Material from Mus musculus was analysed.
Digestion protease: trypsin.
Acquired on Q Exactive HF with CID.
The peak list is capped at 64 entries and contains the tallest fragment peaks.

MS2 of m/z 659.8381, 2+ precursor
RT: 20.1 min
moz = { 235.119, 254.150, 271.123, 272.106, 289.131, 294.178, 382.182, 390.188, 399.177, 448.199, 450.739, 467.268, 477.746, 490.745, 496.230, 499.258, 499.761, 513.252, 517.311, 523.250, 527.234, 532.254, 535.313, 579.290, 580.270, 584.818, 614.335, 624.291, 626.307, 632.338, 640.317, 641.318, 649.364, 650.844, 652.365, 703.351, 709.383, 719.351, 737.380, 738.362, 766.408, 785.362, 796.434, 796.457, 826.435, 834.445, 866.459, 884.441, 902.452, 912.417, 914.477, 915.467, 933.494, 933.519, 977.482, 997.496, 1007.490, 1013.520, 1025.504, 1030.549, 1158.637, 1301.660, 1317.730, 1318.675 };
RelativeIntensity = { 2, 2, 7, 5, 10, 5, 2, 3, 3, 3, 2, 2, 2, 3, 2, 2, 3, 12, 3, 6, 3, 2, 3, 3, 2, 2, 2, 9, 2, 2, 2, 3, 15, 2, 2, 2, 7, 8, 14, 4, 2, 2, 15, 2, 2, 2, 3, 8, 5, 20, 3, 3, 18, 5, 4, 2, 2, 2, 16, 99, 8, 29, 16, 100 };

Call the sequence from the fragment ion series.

The precursor sits at m/z 659.8381 with charge 2+, so the neutral mass is 1317.662 Da.

y series (read from the C-terminus; start 19.018, water plus a proton):
y2 294.178: +275.160 = possibly F + K
y4 535.313: +241.135 = possibly L/I + Q
y5 649.364: +114.051 = N
y6 796.434: +147.070 = F
y7 933.494: +137.060 = H
y8 1030.549: +97.055 = P
y9 1158.637: +128.088 = K
Between the last y ion and the whole peptide (MH+): 160.03 = C(+57.02)

Take a proton (1.007) as the start and read the b series from the N-terminus:
b2 289.131: +288.124 = possibly C(+57.02) + K
b4 523.250: +234.119 = possibly A + Y, or F + S, or H + P
b 912.417: +389.167 = an unassigned stretch
b 1025.504: +113.087 = L/I
From: last b ion; to: whole peptide (MH+ - H2O); difference: 275.15 = possibly F + K

Between the cleavages of b 912.417 and y 535.313, by the precursor mass: 128.05 = Q

That gives C(+57.02)KPHFNQL[275.160]; these steps do not settle the rest. L stands for leucine or isoleucine, which have the same mass.

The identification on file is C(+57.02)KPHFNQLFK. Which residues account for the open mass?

FK accounts for the 275.160 gap (calc. 275.163).
Its calculated mass is 1317.665 Da, and the precursor gives 1317.662.

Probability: 0.99
Peaks accounted for: 235.12 [internal PH]; 271.12 [b2-H2O]; 272.11 [b2-NH3]; 289.13 [b2]; 294.18 [y2]; 399.18 [internal HFN]; 448.20 [b7-NH3²⁺]; 496.23 [internal PHFN]; 513.25 [b8²⁺]; 517.31 [y4-H2O]; 523.25 [b4]; 527.23 [internal HFNQ]; 535.31 [y4]; 624.29 [internal PHFNQ]; 632.34 [y5-NH3]; 649.36 [y5]; 650.84 [precursor-H2O²⁺]; 796.43 [y6]; 912.42 [b7]; 933.49 [y7]; 997.50 [a8]; 1007.49 [b8-H2O]; 1013.52 [y8-NH3]; 1025.50 [b8]; 1030.55 [y8]; 1158.64 [y9]; 1318.68 [precursor]